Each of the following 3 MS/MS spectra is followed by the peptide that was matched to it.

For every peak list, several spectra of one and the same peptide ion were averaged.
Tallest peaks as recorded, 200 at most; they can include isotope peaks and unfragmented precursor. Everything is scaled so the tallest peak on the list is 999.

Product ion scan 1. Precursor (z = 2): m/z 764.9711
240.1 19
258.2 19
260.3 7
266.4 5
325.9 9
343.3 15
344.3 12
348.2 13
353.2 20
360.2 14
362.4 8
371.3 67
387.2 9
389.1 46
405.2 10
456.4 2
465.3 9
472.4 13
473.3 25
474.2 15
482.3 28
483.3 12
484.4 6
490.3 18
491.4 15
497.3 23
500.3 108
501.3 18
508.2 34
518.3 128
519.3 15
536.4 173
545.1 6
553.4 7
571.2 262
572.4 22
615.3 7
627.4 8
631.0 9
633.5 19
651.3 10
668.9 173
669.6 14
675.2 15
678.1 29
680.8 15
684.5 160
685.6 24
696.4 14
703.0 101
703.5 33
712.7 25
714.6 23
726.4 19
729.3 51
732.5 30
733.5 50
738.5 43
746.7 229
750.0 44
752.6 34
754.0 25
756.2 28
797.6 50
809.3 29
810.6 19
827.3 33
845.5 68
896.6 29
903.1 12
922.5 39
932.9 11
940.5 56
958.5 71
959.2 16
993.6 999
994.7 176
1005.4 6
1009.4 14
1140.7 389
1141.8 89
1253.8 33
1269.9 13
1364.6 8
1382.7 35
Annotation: y5 (571.2); y6 (684.5); y7 (797.6); y8 (896.6); y9 (993.6); y9(2+) (497.3); y10 (1140.7); y11 (1253.8); y12(2+) (678.1); b4 (389.1); b5 (536.4); b7 (732.5); b8 (845.5); b9 (958.5); b13 (1382.7); y12-H2O(2+) (668.9); b4-H2O (371.3); b5-H2O (518.3); b8-H2O (827.3); b9-H2O (940.5); a5 (508.2); b5-H2O 13C (519.3); y6 13C (685.6); y9 13C (994.7); y10 13C (1141.8)
Leading candidate: SSTIFPVLIPTLIK (prob. 0.99)
Protein's organism: Schizosaccharomyces pombe

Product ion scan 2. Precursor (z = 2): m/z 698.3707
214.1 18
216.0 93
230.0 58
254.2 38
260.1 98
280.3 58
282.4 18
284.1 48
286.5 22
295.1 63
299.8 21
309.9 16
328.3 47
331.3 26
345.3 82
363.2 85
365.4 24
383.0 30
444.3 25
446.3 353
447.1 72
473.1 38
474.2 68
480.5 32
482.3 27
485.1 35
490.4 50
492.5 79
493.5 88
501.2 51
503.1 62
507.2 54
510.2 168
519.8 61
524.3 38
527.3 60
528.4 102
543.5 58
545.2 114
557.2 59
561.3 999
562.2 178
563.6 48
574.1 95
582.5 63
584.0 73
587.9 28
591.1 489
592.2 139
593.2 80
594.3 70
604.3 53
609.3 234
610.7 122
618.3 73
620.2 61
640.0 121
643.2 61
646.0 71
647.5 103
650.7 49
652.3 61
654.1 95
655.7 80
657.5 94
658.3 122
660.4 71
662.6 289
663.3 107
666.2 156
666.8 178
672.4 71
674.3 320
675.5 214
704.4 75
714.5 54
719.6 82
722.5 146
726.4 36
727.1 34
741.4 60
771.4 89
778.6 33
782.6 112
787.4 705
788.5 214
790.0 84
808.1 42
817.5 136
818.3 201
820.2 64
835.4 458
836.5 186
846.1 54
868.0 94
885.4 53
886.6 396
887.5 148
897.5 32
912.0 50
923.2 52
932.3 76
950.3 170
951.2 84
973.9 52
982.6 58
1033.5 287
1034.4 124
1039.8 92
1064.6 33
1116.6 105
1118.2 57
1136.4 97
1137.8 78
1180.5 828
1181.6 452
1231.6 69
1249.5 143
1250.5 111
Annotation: y2 (260.1); y3 (446.3); y4 (561.3); y5 (674.3); y6 (787.4); y7 (886.6); y8 (1033.5); y9 (1180.5); b2 (216.0); b3 (363.2); b4 (510.2); b5 (609.3); b6 (722.5); b7 (835.4); b8 (950.3); b9 (1136.4); b10 (1249.5); b3-H2O (345.3); b6-H2O (704.4); b7-H2O (817.5); b7-NH3 (818.3); b10-H2O (1231.6); a4 (482.3); y9(2+) or b5-H2O (591.1); y3 13C (447.1); y4 13C (562.2); y6 13C (788.5); b7 13C (836.5); y7 13C (887.5); b8 13C (951.2); y8 13C (1034.4); y9 13C (1181.6); b10 13C (1250.5)
Leading candidate: SQFM[+15.9949]VLIDWLK (prob. 0.99)
Protein's organism: Schizosaccharomyces pombe

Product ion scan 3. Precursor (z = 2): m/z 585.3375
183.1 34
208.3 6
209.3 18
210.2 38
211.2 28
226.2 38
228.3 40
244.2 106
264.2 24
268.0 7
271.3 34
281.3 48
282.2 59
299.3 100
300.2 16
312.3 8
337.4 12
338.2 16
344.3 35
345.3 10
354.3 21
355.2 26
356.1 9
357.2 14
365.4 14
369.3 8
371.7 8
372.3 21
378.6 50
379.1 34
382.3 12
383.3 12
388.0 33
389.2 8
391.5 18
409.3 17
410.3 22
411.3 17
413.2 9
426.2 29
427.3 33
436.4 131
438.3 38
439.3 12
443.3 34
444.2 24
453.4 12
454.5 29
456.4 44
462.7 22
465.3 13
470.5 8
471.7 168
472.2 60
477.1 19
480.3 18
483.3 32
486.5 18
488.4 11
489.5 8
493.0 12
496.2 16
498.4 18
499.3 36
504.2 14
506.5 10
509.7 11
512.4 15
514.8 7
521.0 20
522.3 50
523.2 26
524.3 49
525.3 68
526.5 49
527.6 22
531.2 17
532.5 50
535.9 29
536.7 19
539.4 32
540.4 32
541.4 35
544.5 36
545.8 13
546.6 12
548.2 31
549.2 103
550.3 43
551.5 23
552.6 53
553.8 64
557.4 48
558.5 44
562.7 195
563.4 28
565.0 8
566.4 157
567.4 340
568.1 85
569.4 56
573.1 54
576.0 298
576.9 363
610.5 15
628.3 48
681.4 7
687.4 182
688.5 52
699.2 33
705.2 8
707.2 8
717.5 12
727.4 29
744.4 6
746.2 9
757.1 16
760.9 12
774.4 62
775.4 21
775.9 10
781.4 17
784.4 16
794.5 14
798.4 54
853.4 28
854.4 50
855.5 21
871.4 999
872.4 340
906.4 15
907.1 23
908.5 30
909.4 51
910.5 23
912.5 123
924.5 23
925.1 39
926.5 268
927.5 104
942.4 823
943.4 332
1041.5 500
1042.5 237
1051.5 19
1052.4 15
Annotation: y2 (244.2); y3 (372.3); y4 (443.3); y6 (687.4); y7 (774.4); y8 (871.4); y8(2+) (436.4); y9 (942.4); y9(2+) (471.7); y10 (1041.5); b2 (228.3); b3 (299.3); b5 (483.3); b7 (727.4); b8 (798.4); b9 (926.5); y4-NH3 (426.2); y8-H2O (853.4); y8-NH3 (854.4); y9-H2O (924.5); b2-H2O (210.2); b3-H2O (281.3); b3-NH3 (282.2); b6-NH3 (563.4); b9-H2O (908.5); b9-NH3 (909.4); a3 (271.3); y6 13C (688.5); y7 13C (775.4); y8-NH3 13C (855.5); y8 13C (872.4); b9-NH3 13C (910.5); b9 13C (927.5); y9 13C (943.4); y10 13C (1042.5)
Leading candidate: KVAPSPFAQPK (prob. 0.99)
Protein's organism: Schizosaccharomyces pombe

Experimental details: Organism(s): Schizosaccharomyces pombe. Note that fragmentation was by CID. Fragments were measured at unit resolution, so match them within 0.5 m/z.